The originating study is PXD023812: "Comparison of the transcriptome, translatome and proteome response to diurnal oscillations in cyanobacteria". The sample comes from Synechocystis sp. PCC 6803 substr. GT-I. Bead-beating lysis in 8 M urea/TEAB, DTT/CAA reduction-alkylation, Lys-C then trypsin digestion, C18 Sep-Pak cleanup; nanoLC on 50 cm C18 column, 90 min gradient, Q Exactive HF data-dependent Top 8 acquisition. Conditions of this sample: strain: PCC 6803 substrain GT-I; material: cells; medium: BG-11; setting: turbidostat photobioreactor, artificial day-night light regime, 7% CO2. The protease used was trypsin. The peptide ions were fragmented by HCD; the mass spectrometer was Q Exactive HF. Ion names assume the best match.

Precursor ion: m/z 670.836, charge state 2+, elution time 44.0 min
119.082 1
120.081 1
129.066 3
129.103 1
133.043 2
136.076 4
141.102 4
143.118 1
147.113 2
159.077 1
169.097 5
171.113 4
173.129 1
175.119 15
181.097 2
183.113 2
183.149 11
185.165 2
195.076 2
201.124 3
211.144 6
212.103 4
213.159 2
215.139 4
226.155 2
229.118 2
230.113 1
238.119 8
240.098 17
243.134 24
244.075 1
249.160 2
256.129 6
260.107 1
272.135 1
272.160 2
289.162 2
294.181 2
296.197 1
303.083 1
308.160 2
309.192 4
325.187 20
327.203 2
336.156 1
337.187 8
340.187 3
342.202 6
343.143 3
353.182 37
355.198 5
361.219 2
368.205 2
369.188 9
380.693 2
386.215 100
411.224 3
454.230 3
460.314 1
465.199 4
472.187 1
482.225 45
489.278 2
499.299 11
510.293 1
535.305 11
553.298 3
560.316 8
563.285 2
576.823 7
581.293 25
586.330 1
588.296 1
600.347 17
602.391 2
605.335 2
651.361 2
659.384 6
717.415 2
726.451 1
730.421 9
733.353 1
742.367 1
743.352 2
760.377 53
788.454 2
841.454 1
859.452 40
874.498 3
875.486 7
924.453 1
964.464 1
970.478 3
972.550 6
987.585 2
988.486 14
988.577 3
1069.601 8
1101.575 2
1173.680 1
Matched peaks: [(175.119, "y1 +R"), (289.162, "y2 +N"), (386.215, "y3 +P"), (499.299, "y4 +I"), (600.347, "y5 +T"), (760.377, "y6 +C[Carbamidomethyl]"), (380.693, "y6^2"), (859.452, "y7 +V"), (988.486, "y8 +E"), (1101.575, "y9 +I"), (240.098, "b2 +[Gln->pyro-Glu]-QQ"), (353.182, "b3 +I"), (482.225, "b4 +E"), (581.293, "b5 +V"), (272.135, "y2-17"), (368.205, "y3-18"), (369.188, "y3-17"), (742.367, "y6-18"), (743.352, "y6-17"), (970.478, "y8-18"), (336.156, "b3-17"), (465.199, "b4-17"), (563.285, "b5-18"), (212.103, "a2"), (325.187, "a3"), (454.230, "a4"), (553.298, "a5"), (183.149, "internal IP-28"), (201.124, "internal EV-28"), (211.144, "internal IP"), (215.139, "internal TI"), (229.118, "internal EV"), (243.134, "internal IE"), (260.107, "internal VC[Carbamidomethyl]"), (342.202, "internal IEV"), (133.043, "immonium C(cam)")]
Putative peptide: [Gln->pyro-Glu]-QQIEVC[Carbamidomethyl]TIPNR, very high, 99%
Molecular formula: C56H93N17O19S; Calculated monoisotopic mass: 1339.6554 Da; Share of listed intensity explained: 72%; Backbone bonds with an ion: 9 of 10; From protein: RNA helicase CrhR (crhR, Q55804); Protein positions: 366-376